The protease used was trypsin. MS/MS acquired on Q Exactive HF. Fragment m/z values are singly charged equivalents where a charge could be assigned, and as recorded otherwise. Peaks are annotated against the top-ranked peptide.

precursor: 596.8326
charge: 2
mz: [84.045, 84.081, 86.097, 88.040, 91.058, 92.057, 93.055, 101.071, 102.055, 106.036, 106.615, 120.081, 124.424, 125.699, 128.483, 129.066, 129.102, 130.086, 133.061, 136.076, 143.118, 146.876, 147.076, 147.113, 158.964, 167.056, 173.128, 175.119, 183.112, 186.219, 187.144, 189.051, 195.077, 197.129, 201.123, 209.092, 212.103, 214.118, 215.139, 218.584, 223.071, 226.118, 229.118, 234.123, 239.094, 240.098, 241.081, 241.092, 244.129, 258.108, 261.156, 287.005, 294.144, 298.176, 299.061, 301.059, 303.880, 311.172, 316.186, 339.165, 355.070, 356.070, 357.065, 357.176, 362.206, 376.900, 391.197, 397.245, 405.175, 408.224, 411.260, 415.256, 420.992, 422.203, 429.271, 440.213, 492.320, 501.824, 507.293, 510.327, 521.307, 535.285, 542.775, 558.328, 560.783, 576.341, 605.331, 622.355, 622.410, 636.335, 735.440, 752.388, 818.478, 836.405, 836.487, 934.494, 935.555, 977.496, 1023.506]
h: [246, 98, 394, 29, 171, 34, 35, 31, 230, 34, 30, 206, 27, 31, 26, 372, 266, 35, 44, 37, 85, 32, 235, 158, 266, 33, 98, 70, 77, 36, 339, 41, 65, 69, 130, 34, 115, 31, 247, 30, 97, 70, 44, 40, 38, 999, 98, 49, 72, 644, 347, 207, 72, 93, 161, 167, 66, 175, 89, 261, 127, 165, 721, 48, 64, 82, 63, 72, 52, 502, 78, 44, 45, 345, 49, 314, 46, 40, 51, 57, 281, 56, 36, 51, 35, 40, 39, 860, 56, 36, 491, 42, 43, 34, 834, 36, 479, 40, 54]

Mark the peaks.
147.113 (y1), 261.156 (y2), 408.224 (y3), 521.307 (y4), 622.355 (y5), 735.440 (y6), 836.487 (y7), 935.555 (y8), 258.108 (b2), 357.176 (b3), 129.102 (y1-H2O), 130.086 (y1-NH3), 244.129 (y2-NH3), 391.197 (y3-NH3), 605.331 (y5-NH3), 818.478 (y7-H2O), 240.098 (b2-H2O), 241.081 (b2-NH3), 339.165 (b3-H2O), 440.213 (b4-H2O), 102.055 (a1), 173.128 (int(VT-CO)), 183.112 (int(VT-H2O)), 187.144 (int(TI-CO)), 197.129 (int(TI-H2O)), 201.123 (int(VT)), 215.139 (int(TI)), 298.176 (int(TIT-H2O)), 316.186 (int(TIT)), 362.206 (int(TLF)), 415.256 (int(VTIT)), 429.271 (int(TITL)), 84.045 (immonium E-H2O), 84.081 (immonium K-NH3), 86.097 (immonium L/I), 101.071 (immonium Q), 120.081 (immonium F)

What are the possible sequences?
1. EQVTITLFNK: near certain, 99%

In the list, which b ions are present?
b2 and b3.